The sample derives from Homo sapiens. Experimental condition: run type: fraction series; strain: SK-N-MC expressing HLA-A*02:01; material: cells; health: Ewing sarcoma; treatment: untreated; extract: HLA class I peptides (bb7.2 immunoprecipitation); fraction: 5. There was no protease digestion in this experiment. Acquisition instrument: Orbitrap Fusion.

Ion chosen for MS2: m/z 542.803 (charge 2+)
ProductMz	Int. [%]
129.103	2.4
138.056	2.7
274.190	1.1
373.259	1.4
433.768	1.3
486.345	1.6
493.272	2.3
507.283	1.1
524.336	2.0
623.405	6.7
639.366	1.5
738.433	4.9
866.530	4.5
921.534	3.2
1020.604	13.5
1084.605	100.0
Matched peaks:
274.190 → y2 +RV
373.259 → y3 +V
486.345 → y4 +I
623.405 → y5 +H
738.433 → y6 +D
866.530 → y7 +K
433.768 → y7 2+
507.283 → y8 2+ +M[Oxidation]
1084.605 → precursor
Putative peptide: AM[Oxidation]KDHIVRV (99%)
PTMs: oxidation on M2
Monoisotopic mass: 1083.5859 Da
Bond coverage: 7 of 8
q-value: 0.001
Source protein: Neurobeachin (NBEA, Q8NFP9)
Taxon: Homo sapiens
Neutral mass: 1083.591 Da
Order not fixed by the main ion series: R8-V9